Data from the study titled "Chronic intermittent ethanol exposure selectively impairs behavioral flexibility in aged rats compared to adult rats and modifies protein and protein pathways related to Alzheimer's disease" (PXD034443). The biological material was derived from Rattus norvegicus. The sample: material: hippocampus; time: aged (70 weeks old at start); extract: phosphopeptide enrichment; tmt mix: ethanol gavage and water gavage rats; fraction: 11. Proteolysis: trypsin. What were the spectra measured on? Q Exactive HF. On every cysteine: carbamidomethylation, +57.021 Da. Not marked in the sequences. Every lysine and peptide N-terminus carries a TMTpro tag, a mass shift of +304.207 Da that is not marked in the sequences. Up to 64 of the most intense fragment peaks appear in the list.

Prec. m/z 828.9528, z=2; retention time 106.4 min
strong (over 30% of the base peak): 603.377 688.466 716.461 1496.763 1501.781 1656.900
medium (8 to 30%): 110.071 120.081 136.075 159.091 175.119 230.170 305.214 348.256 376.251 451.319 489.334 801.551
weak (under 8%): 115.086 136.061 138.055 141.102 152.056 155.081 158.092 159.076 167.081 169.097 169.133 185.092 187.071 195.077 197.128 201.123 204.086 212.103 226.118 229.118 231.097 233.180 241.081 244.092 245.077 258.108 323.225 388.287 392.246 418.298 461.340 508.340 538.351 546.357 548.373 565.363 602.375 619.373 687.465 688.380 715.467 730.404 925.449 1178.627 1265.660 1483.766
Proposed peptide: no reliable match
Measured neutral mass: 1655.891 Da